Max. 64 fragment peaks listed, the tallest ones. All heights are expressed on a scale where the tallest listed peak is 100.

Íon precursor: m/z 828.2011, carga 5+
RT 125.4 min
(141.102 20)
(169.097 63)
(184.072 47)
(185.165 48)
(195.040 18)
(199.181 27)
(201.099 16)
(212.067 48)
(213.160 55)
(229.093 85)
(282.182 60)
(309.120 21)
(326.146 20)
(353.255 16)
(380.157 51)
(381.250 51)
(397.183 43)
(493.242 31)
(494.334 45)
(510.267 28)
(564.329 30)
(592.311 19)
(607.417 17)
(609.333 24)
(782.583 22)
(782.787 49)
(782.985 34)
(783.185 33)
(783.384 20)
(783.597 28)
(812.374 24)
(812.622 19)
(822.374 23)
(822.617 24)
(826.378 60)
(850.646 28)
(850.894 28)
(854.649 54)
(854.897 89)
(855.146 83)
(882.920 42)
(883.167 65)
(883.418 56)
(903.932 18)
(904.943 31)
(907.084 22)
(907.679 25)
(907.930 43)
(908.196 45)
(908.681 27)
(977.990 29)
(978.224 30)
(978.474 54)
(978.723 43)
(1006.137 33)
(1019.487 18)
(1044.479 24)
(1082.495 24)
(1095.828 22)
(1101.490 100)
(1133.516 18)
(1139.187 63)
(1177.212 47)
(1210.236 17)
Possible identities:
* NNPAIVIIGNN(+0.98)GQIHYDHQNDGASQALASC(+57.02)QRDFRNK	low, 60%
* NNPAIVIIGN(+0.98)NGQIHYDHQNDGASQALASC(+57.02)QRDFRNK	very low, 10%
* NNPAIVIIGNNGQ(+0.98)IHYDHQNDGASQALASC(+57.02)QRDFRNK	very low, 5%
* NNPAIVIIGNNGQIHYDHQ(+0.98)NDGASQALASC(+57.02)QRDFRNK	very low, 5%
* something else	very low, 20%
From protein: Protein ERGIC-53 (LMAN1, P49257)
Residues: 161-197
Protein's organism: Homo sapiens
Interpreted peaks for the leading candidate:
(141.102 20) [unassigned]
(169.097 63) [unassigned]
(184.072 47) [unassigned]
(185.165 48) [unassigned]
(195.040 18) [unassigned]
(199.181 27) [unassigned]
(201.099 16) [a2]
(212.067 48) [b2-NH3]
(213.160 55) [unassigned]
(229.093 85) [b2]
(282.182 60) [int. PAI]
(309.120 21) [b3-NH3]
(326.146 20) [b3]
(353.255 16) [unassigned]
(380.157 51) [b4-NH3]
(381.250 51) [int. PAIV]
(397.183 43) [b4]
(493.242 31) [b5-NH3]
(494.334 45) [int. PAIVI]
(510.267 28) [b5]
(564.329 30) [y4]
(592.311 19) [b6-NH3]
(607.417 17) [int. PAIVII]
(609.333 24) [b6]
(782.583 22) [y35^5]
(782.787 49) [y35^5 iso1]
(782.985 34) [y35^5 iso2]
(783.185 33) [y35^5 iso3]
(783.384 20) [unassigned]
(783.597 28) [unassigned]
(812.374 24) [unassigned]
(812.622 19) [unassigned]
(822.374 23) [unassigned]
(822.617 24) [unassigned]
(826.378 60) [unassigned]
(850.646 28) [unassigned]
(850.894 28) [unassigned]
(854.649 54) [unassigned]
(854.897 89) [unassigned]
(855.146 83) [unassigned]
(882.920 42) [unassigned]
(883.167 65) [unassigned]
(883.418 56) [unassigned]
(903.932 18) [unassigned]
(904.943 31) [y16++]
(907.084 22) [unassigned]
(907.679 25) [unassigned]
(907.930 43) [unassigned]
(908.196 45) [unassigned]
(908.681 27) [unassigned]
(977.990 29) [b18-NH3++]
(978.224 30) [unassigned]
(978.474 54) [unassigned]
(978.723 43) [unassigned]
(1006.137 33) [y26+++]
(1019.487 18) [y18++]
(1044.479 24) [y27+++]
(1082.495 24) [y28+++]
(1095.828 22) [unassigned]
(1101.490 100) [y29+++]
(1133.516 18) [unassigned]
(1139.187 63) [y30+++]
(1177.212 47) [unassigned]
(1210.236 17) [unassigned]

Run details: The sample analysed here came from Homo sapiens. Sample conditions: method: Q Exactive, LC-MS/MS. Protease: trypsin. Note that fragmentation was by HCD.